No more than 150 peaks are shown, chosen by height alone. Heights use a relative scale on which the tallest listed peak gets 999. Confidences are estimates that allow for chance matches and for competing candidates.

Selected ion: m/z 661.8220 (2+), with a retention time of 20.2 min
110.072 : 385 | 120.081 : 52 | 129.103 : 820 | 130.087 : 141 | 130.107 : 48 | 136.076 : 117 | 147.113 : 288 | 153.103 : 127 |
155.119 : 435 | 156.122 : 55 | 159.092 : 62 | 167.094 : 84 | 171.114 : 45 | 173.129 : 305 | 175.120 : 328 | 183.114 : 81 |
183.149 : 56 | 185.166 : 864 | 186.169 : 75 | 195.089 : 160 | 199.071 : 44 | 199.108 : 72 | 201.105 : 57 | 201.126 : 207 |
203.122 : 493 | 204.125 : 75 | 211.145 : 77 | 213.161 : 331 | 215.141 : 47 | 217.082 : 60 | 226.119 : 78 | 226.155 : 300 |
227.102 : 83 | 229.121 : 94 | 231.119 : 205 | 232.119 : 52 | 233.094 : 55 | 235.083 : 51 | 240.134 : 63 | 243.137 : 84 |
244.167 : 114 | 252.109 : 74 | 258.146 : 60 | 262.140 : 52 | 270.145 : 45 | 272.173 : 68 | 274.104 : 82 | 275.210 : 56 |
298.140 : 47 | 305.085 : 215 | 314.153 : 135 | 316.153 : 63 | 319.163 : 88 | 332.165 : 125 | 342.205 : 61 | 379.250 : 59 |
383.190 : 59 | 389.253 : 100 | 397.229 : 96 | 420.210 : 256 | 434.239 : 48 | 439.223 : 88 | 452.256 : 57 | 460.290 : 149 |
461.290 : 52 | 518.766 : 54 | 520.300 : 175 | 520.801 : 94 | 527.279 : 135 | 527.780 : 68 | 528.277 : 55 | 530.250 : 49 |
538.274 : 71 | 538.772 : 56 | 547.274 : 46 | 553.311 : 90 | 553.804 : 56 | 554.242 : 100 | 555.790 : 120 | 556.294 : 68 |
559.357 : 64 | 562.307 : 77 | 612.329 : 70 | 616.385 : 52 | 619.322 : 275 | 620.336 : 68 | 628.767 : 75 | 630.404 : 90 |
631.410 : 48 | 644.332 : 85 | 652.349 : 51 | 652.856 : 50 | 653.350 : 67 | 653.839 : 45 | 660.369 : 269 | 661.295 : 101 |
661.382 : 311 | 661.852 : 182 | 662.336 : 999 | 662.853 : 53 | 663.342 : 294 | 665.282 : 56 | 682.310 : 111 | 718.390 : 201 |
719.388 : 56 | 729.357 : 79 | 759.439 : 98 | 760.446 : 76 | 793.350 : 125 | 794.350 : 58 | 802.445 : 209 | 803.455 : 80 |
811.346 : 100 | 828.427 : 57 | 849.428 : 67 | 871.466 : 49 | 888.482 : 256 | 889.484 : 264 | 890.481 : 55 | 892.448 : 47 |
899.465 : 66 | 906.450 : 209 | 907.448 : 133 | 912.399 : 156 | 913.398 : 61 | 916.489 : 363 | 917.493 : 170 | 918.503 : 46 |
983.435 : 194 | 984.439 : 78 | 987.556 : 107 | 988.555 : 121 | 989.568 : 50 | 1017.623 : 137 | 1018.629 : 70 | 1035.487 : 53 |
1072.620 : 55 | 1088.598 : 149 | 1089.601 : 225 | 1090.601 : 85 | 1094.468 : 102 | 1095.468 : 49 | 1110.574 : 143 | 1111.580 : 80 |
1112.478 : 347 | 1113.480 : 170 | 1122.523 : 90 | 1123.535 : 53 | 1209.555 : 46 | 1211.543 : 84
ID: LSSEGMVGQTSAR - 90%
Mods: none; Formula: C52H91N17O21S; Matched intensity: 12%; Cleavages seen: 10 of 12
Explained peaks:
| m/z | ion |
|---|---|
| 175.120 | y1+ |
| 434.239 | y4+ |
| 562.307 | y5+ |
| 619.322 | y6+ |
| 718.390 | y7+ |
| 849.428 | y8+ |
| 906.450 | y9+ |
| 1035.487 | y10+ |
| 1122.523 | y11+ |
| 1209.555 | y12+ |
| 201.126 | b2+ |
| 183.114 | b2-H2O+ |
| 270.145 | b3-H2O+ |
| 173.129 | a2+ |
| 719.388 | y7+ isotope |
| 907.448 | y9+ isotope |
| 1123.535 | y11+ isotope |
Apparently also in the isolation window: IVEATEQDYEK [z=2] - y1+ 147.113, b2+ 213.161, b3+ 342.205, y3+ 439.223, y5+ 682.310, y6+ 811.346, y7+ 912.399, y8+ 983.435, y9+ 1112.478, y10+ 1211.543

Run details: Protease: trypsin. Acquired with HCD fragmentation.